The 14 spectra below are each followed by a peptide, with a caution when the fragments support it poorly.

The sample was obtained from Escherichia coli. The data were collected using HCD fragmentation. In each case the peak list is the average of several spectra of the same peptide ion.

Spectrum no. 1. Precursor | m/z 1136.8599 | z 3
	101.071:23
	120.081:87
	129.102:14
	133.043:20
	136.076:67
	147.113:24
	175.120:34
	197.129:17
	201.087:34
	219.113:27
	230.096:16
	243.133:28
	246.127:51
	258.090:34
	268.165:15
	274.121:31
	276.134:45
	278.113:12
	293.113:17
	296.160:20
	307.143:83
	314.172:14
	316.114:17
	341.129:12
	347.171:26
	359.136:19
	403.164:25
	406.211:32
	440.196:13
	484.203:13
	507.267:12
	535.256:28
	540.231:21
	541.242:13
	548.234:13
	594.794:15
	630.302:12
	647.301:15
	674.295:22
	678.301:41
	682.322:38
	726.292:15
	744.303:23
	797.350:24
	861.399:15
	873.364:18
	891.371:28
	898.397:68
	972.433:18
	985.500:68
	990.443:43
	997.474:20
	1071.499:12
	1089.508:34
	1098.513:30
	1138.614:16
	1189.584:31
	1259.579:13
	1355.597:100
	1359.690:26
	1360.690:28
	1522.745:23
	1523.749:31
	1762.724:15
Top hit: EALEDADFVVVAFQIGGYEPC(+57.02)TVTDFEVC(+57.02)K
How sure: 0.99
PTMs: carbamidomethylation on C21 and carbamidomethylation on C29 | Explained intensity: 69%
Assigned peaks: 101.071 imm Q, 120.081 imm F, 129.102 y(1)-H2O, 133.043 imm C(cam), 136.076 imm Y, 147.113 y(1), 201.087 b(2), 219.113 int AF, 230.096 int PC(+57.02)-CO, 243.133 int LE, 258.090 int PC(+57.02), 276.134 int FQ, 278.113 int GGY, 293.113 int YE, 296.160 b(3)-H2O, 307.143 y(2), 314.172 b(3), 316.114 int EDA, 341.129 int PC(+57.02)T-H2O, 347.171 int AFQ, 359.136 int PC(+57.02)T, 406.211 y(3), 535.256 y(4), 540.231 b(5)-H2O, 541.242 y(9)-NH3(2+), 678.301 y(11)(2+), 682.322 y(5), 726.292 b(7)-H2O, 744.303 b(7), 797.350 y(6), 873.364 b(8)-H2O, 891.371 b(8), 898.397 y(7), 972.433 b(9)-H2O, 990.443 b(9), 997.474 y(8), 1071.499 b(10)-H2O, 1089.508 b(10), 1098.513 y(9), 1355.597 y(11)

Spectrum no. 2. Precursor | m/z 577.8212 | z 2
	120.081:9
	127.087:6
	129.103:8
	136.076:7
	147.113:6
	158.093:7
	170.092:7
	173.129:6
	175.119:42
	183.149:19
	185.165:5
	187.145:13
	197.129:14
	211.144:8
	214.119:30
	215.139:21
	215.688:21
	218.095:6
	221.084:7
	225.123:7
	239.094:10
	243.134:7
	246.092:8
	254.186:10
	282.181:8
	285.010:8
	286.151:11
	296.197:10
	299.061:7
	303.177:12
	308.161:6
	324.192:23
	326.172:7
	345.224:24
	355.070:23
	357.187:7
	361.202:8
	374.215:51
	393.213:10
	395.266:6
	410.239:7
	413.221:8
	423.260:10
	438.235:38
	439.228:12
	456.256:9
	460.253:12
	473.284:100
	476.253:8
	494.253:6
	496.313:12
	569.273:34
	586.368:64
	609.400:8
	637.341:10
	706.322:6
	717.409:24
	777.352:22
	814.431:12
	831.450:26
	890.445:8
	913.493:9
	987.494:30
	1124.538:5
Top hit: E(-18.01)LVNMIVAQR
How sure: 0.99
PTMs: cyclisation to pyroglutamate on E1 | Explained intensity: 56%
Assigned peaks: 158.093 y(1)-NH3, 175.119 y(1), 197.129 a(2), 214.119 int VN, 218.095 int NM-CO, 225.123 b(2), 246.092 int NM, 286.151 y(2)-NH3, 296.197 a(3), 303.177 y(2), 324.192 b(3), 357.187 y(3)-NH3, 374.215 y(3), 410.239 a(4), 438.235 b(4), 456.256 y(4)-NH3, 473.284 y(4), 569.273 b(5), 586.368 y(5), 717.409 y(6), 814.431 y(7)-NH3, 831.450 y(7), 913.493 y(8)-NH3

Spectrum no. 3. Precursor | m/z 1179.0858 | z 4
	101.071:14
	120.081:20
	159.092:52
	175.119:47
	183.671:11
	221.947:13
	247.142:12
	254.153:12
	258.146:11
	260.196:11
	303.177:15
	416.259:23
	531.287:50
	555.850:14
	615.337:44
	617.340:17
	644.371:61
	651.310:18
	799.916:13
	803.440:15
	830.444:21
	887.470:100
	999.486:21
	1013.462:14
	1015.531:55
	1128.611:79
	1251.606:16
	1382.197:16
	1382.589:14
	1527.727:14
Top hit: EKQQNIDATWQALSSMTQEQANTLVINADENILQGWLDLQR
How sure: 0.90
PTMs: none | Explained intensity: 66%
Assigned peaks: 101.071 imm Q, 159.092 imm W, 175.119 y(1), 258.146 b(2), 303.177 y(2), 416.259 y(3), 531.287 y(4), 644.371 y(5), 830.444 y(6), 887.470 y(7), 1015.531 y(8), 1128.611 y(9), 1382.197 y(24)-H2O(2+)

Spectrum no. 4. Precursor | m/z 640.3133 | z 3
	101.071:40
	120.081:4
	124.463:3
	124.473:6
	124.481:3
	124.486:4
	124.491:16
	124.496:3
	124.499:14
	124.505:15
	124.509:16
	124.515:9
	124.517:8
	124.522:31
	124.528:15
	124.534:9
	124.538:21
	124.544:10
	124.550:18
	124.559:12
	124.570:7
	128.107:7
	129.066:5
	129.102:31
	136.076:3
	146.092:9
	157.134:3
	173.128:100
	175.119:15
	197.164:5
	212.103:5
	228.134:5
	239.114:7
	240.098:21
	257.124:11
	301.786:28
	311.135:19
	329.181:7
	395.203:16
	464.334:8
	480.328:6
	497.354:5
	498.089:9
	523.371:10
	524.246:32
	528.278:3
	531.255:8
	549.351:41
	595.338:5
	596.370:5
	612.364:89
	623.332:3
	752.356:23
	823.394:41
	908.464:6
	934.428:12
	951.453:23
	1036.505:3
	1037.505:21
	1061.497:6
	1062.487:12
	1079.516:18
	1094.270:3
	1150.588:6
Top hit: E(-18.01)LSN(+0.98)GRTVQQAIDEGYR
How sure: 0.90
PTMs: cyclisation to pyroglutamate on E1 and deamidation on N4 | Explained intensity: 29%
Assigned peaks: 101.071 imm Q, 136.076 imm Y, 175.119 y(1), 311.135 y(5)-H2O(2+), 329.181 int TVQ, 395.203 y(3), 524.246 y(4), 531.255 y(9)-H2O(2+), 752.356 y(6), 823.394 y(7), 934.428 y(8)-NH3, 951.453 y(8), 1061.497 y(9)-H2O, 1062.487 y(9)-NH3, 1079.516 y(9)

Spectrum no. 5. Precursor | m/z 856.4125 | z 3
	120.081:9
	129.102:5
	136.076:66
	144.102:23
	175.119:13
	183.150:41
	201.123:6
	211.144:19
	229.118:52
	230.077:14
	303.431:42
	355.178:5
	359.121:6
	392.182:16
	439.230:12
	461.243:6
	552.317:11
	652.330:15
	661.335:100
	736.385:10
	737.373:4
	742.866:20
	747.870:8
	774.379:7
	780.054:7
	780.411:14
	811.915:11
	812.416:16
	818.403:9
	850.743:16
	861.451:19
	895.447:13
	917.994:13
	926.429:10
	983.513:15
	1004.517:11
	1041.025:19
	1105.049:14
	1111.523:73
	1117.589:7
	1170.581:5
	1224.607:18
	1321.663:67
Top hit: DNEQDMIVKEMYDRAAEQLIR
How sure: 0.90
PTMs: none | Explained intensity: 27%
Assigned peaks: 136.076 imm Y, 175.119 y(1), 230.077 b(2), 359.121 b(3), 747.870 y(12)(2+), 780.054 y(19)(3+), 811.915 y(13)(2+), 812.416 y(13)(2+) isotope, 850.743 p-NH3(3+), 861.451 y(14)(2+), 917.994 y(15)(2+), 983.513 y(16)(2+), 1041.025 y(17)(2+), 1105.049 y(18)(2+)

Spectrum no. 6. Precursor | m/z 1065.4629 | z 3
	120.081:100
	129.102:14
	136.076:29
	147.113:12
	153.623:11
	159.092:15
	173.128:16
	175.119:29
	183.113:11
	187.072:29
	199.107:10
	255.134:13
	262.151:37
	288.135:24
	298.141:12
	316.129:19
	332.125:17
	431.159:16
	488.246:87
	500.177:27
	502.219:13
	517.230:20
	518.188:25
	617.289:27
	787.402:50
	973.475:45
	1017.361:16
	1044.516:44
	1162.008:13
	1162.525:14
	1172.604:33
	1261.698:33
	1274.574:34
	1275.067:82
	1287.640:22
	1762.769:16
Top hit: E(-18.01)GFDSLPESSEQEDDM(+15.99)LDKAWGLEPESR
How sure: 0.90
PTMs: cyclisation to pyroglutamate on E1 and oxidation on M16 | Explained intensity: 59%
Assigned peaks: 120.081 imm F, 159.092 imm W, 175.119 y(1), 262.151 y(2), 288.135 a(3), 316.129 b(3), 431.159 b(4), 488.246 y(4), 500.177 b(5)-H2O, 518.188 b(5), 617.289 y(5), 787.402 y(7), 973.475 y(8), 1044.516 y(9), 1172.604 y(10), 1287.640 y(11)

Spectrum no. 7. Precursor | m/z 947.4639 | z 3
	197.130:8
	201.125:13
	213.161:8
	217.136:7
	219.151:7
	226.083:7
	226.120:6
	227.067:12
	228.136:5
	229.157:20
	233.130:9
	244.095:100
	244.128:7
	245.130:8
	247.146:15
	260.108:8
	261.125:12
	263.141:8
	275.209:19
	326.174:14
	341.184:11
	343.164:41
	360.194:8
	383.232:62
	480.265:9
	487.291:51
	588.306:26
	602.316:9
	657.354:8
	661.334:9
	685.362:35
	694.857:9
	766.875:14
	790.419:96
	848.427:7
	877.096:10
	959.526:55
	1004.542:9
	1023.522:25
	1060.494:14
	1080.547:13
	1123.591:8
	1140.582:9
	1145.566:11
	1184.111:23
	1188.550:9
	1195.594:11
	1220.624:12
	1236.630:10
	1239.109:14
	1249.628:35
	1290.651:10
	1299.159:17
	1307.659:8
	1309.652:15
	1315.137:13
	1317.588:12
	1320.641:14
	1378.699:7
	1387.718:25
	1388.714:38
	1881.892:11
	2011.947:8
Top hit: DQVMSSDTLRSELAANYPFIDPDKK
How sure: 0.90
PTMs: none | Explained intensity: 40%
Assigned peaks: 226.083 b(2)-H2O, 227.067 b(2)-NH3, 244.095 b(2), 275.209 y(2), 326.174 int IDP, 341.184 int PDK, 343.164 b(3), 480.265 y(8)(2+), 487.291 y(4), 602.316 y(5), 959.526 y(8), 1140.582 y(20)(2+), 1184.111 y(21)(2+), 1236.630 y(10), 1249.628 y(22)(2+), 1290.651 y(11)-NH3, 1299.159 y(23)(2+), 1307.659 y(11), 1378.699 y(12), 1881.892 b(17)

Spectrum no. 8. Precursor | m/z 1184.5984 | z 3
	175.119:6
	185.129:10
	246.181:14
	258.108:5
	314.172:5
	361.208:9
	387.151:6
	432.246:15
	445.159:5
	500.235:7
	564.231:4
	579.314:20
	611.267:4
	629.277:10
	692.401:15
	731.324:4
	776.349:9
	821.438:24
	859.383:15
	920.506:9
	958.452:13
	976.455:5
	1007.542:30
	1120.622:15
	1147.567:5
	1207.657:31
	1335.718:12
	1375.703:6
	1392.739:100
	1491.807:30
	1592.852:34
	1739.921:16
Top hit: E(-18.01)AGRGLWEFRLAEGEEFTVGQSISVELFADVK
How sure: 0.90
PTMs: cyclisation to pyroglutamate on E1 | Explained intensity: 84%
Assigned peaks: 185.129 int LA, 246.181 y(2), 258.108 int AEG, 314.172 int LAE, 361.208 y(3), 387.151 int AEGE, 432.246 y(4), 445.159 int EGEE, 579.314 y(5), 692.401 y(6), 821.438 y(7), 920.506 y(8), 1007.542 y(9), 1120.622 y(10), 1207.657 y(11), 1335.718 y(12), 1375.703 y(13)-NH3, 1392.739 y(13), 1491.807 y(14), 1592.852 y(15), 1739.921 y(16)

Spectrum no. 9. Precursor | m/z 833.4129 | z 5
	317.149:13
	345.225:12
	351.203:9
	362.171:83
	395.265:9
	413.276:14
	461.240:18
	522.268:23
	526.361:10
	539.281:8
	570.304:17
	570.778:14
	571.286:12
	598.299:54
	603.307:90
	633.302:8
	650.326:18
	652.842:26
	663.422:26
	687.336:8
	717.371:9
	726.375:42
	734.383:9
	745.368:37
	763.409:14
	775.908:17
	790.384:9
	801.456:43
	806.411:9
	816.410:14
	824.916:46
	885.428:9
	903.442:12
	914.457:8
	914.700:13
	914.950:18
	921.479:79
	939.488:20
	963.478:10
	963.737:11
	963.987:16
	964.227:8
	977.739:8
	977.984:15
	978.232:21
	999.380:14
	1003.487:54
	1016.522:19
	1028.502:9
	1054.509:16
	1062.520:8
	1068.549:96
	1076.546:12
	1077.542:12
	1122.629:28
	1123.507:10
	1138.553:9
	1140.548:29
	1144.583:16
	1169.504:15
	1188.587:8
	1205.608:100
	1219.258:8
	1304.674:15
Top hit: DVFVHFSAIQGN(+0.98)GFKTLAEGQNVEFEIQDGQKGPAAVN(+0.98)V
How sure: 0.45
Alternatives: DVFVHFSAIQGN(+0.98)GFKTLAEGQN(+0.98)VEFEIQDGQKGPAAVNV (confidence 0.40)
Localization is not certain.
Assigned peaks, assuming the first: 362.171 b(3), 461.240 b(4), 570.304 a(5), 598.299 b(5), 687.336 b(13)(2+), 717.371 a(6), 745.368 b(6), 816.410 b(15)-NH3(2+), 824.916 b(15)(2+), 885.428 b(8)-H2O, 903.442 b(8), 1016.522 b(9), 1144.583 b(10)

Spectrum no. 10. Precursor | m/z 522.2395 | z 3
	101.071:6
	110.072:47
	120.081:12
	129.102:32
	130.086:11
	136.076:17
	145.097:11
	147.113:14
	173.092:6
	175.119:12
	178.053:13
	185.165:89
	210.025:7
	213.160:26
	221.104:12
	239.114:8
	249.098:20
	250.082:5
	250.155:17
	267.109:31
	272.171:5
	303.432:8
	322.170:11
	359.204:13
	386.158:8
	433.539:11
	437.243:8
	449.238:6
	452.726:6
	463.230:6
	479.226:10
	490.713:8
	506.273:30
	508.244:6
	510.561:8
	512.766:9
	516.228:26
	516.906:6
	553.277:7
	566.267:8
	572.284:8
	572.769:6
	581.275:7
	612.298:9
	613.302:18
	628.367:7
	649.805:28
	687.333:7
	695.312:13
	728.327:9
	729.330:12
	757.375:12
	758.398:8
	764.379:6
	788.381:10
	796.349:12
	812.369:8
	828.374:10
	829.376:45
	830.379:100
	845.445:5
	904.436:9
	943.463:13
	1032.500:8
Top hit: EHHEQFGGHFSPR
How sure: 0.99
PTMs: none | Explained intensity: 31%
Assigned peaks: 101.071 imm Q, 110.072 imm H, 120.081 imm F, 175.119 y(1), 239.114 a(2), 249.098 b(2)-H2O, 267.109 b(2), 272.171 y(2), 322.170 y(5)(2+), 359.204 y(3), 386.158 b(3)-H2O, 433.539 y(11)(3+), 452.726 y(8)(2+), 479.226 y(12)(3+), 506.273 y(4), 508.244 y(9)-NH3(2+), 581.275 y(10)(2+), 649.805 y(11)(2+), 757.375 y(7), 904.436 y(8), 1032.500 y(9)

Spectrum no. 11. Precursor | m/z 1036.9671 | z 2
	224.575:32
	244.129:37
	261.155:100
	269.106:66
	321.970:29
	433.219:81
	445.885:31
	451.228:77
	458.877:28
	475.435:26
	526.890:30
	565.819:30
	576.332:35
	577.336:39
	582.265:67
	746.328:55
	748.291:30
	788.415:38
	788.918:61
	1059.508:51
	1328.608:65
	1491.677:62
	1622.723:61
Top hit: EAIHMYGPDYGFDTTIN(+0.98)K
How sure: 0.90
PTMs: deamidation on N17 | Explained intensity: 59%
Assigned peaks: 244.129 y(2)-H2O, 269.106 int HM, 433.219 b(4)-H2O, 451.228 b(4), 577.336 y(5), 582.265 b(5), 746.328 y(13)(2+), 1059.508 y(9), 1328.608 y(12), 1491.677 y(13), 1622.723 y(14)

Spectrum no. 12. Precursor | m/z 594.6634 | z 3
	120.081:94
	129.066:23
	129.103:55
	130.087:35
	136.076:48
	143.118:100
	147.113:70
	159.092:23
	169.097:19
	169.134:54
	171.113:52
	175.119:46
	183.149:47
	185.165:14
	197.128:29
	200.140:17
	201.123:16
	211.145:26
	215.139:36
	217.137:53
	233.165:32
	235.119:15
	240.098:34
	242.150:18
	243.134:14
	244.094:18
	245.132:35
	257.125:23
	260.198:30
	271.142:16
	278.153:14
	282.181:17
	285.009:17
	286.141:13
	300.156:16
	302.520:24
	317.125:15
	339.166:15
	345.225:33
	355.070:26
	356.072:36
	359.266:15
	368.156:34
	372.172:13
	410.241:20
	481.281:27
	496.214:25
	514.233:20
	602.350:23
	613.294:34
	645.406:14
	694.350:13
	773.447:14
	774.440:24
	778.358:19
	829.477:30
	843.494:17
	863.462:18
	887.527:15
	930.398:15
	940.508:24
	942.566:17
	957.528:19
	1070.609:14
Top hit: EQQQVVIQNINELVK
How sure: 0.99
PTMs: none | Explained intensity: 24%
Assigned peaks: 129.103 y(1)-H2O, 130.087 y(1)-NH3, 147.113 y(1), 240.098 b(2)-H2O, 359.266 y(3), 368.156 b(3)-H2O, 496.214 b(4)-H2O, 602.350 y(5), 613.294 b(5), 694.350 b(6)-H2O, 829.477 y(7), 940.508 y(8)-NH3, 957.528 y(8), 1070.609 y(9)

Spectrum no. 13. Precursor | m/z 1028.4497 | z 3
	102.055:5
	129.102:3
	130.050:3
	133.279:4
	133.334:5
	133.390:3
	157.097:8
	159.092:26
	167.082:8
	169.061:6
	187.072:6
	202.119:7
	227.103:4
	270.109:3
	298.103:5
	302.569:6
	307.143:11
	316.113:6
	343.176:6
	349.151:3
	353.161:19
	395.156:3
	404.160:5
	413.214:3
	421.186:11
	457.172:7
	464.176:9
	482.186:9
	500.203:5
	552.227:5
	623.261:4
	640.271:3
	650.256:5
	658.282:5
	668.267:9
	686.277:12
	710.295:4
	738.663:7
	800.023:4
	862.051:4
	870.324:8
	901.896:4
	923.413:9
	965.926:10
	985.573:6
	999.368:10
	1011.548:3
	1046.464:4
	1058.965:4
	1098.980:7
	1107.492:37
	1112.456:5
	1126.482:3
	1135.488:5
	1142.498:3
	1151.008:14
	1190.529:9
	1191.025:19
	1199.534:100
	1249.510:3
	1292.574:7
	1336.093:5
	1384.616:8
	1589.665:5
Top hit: EGEPSWPSPWGAGRPGWHIEC(+57.02)SAMNC(+57.02)K
How sure: 0.99
PTMs: carbamidomethylation on C21 and carbamidomethylation on C26 | Explained intensity: 68%
Assigned peaks: 102.055 a(1), 129.102 y(1)-H2O, 159.092 imm W, 169.061 b(2)-H2O, 187.072 b(2), 227.103 int EP, 298.103 b(3)-H2O, 307.143 y(2), 316.113 b(3), 395.156 b(4)-H2O, 404.160 y(3)-NH3, 421.186 y(3), 482.186 b(5)-H2O, 500.203 b(5), 552.227 y(4), 623.261 y(5), 658.282 a(6), 668.267 b(6)-H2O, 686.277 b(6), 710.295 y(6), 870.324 y(7), 901.896 y(15)(2+), 923.413 y(24)(3+), 965.926 y(17)(2+), 999.368 y(8), 1058.965 y(18)(2+), 1112.456 y(9), 1135.488 b(10)-H2O, 1142.498 y(20)-NH3(2+), 1151.008 y(20)(2+), 1190.529 y(21)-H2O(2+), 1191.025 y(21)-NH3(2+), 1199.534 y(21)(2+), 1249.510 y(10), 1292.574 y(22)(2+), 1336.093 y(23)(2+), 1384.616 y(24)(2+), 1589.665 y(13)

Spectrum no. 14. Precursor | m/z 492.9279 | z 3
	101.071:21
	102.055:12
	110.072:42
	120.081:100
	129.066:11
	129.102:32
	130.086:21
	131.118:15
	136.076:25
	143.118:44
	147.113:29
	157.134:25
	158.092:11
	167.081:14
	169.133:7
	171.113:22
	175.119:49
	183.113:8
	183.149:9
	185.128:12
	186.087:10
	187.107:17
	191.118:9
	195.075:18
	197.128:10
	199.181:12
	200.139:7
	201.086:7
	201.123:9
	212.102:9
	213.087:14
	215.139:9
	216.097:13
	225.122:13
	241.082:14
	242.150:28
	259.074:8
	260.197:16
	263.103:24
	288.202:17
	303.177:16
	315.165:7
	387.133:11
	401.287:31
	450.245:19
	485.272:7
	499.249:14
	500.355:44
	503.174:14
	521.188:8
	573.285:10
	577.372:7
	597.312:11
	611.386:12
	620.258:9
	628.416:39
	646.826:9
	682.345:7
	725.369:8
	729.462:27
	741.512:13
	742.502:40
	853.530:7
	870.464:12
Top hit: EEFDVQTQVLLR
How sure: 0.99
PTMs: none | Explained intensity: 35%
Assigned peaks: 101.071 imm Q, 102.055 a(1), 120.081 imm F, 158.092 y(1)-NH3, 175.119 y(1), 241.082 b(2)-H2O, 288.202 y(2), 401.287 y(3), 500.355 y(4), 503.174 b(4)-H2O, 521.188 b(4), 611.386 y(5)-NH3, 620.258 b(5), 628.416 y(5), 729.462 y(6)